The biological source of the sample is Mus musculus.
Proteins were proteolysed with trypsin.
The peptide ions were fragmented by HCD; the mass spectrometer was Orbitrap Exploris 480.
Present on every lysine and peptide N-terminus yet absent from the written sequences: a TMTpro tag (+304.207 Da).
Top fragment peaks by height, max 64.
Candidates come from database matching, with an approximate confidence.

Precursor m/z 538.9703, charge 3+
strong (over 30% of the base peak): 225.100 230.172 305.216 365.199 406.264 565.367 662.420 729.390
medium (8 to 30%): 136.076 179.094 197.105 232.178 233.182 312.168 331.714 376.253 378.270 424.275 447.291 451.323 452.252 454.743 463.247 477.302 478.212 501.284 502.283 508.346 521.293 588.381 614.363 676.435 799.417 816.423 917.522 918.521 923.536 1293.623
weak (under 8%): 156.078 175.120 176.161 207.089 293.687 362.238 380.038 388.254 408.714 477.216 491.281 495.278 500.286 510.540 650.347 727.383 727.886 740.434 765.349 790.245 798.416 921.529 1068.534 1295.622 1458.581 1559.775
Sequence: ATHDSHPGGK (prob. 99%)
Modifications: only the fixed ones
Bonds covered: 9 of 9
Measured neutral mass: 1613.889 Da
Stretches of unproven order: none
Annotation: whole tag at 305.216, y4(2+) at 331.714, b4(2+) at 365.199, b1 at 376.253, b5(2+) at 408.714, y1 at 451.323, b2 at 477.302, y2 at 508.346, y3 at 565.367, b3 at 614.363, y4 at 662.420, b4 at 729.390, b5-18 at 798.416, b5 at 816.423